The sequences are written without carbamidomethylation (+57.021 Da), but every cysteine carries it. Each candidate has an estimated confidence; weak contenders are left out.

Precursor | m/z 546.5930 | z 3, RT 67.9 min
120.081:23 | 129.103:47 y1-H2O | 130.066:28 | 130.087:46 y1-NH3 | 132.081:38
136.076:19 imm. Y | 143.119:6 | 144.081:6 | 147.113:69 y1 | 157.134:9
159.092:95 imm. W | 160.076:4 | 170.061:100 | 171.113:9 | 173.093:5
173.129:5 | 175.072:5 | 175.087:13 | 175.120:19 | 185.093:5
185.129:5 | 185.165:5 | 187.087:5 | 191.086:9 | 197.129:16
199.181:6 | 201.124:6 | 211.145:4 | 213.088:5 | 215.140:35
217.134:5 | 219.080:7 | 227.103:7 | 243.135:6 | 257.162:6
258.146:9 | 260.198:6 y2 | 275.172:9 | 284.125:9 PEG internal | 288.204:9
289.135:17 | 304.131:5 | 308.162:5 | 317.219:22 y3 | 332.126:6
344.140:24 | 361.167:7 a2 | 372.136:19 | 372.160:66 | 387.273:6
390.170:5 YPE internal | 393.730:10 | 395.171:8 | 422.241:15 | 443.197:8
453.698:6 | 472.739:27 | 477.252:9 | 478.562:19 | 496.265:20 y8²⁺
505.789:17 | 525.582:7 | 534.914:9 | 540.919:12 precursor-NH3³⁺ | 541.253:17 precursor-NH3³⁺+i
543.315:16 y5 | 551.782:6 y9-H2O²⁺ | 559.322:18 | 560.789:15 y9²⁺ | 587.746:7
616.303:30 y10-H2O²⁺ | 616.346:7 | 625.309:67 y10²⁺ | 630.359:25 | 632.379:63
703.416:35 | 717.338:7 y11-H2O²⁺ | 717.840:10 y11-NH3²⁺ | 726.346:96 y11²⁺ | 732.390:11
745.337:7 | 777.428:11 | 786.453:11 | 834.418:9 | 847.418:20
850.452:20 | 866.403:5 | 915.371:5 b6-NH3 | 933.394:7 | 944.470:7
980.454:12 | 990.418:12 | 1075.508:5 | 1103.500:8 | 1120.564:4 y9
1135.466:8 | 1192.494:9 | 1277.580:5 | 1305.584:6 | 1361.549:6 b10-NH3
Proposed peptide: WW[Oxidation]EEERYPEGIK - fairly confident, 90%
Modifications: oxidation on W2; Error: +3.0 ppm; Matched intensity: 38%; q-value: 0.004; Source protein: DNA topoisomerase 1 (TOP1, P11387); Observed mass: 1636.757 Da; Residues whose order the peaks leave open: E5-Y7, P8-E9

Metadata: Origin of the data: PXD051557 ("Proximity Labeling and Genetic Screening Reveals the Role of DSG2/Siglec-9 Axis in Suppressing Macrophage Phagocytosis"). Organism of origin: Homo sapiens. Sample details: strain: A375 melanoma cell line; material: cells; extract: streptavidin enrichment of biotinylated proteins. Digestion protease: trypsin. Fragmentation: HCD; instrument: Q Exactive.